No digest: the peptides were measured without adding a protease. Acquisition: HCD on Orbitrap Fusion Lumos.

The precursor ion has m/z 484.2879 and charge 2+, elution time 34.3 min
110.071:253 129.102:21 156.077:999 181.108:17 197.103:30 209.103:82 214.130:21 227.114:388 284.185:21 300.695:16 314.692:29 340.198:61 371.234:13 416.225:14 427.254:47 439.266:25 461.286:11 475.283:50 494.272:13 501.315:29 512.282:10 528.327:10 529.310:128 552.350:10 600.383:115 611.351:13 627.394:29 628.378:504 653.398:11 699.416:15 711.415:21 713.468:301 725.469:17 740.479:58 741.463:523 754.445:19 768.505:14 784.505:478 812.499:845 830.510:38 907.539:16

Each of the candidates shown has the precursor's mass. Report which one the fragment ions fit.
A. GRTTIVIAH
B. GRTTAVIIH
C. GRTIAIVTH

A, which is GRTTIVIAH.

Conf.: very strong
Labelled peaks:
156.08 → y1
227.11 → y2
340.20 → y3
439.27 → y4
552.35 → y5
653.40 → y6
754.45 → y7
214.13 → b2
416.23 → b4
529.31 → b5
628.38 → b6
314.69 → b6²⁺
741.46 → b7
371.23 → b7²⁺
812.50 → b8
209.10 → y2-H2O
197.10 → b2-NH3
512.28 → b5-NH3
611.35 → b6-NH3
501.32 → a5
600.38 → a6
713.47 → a7
784.51 → a8
475.28 → precursor-H2O²⁺
110.07 → imm H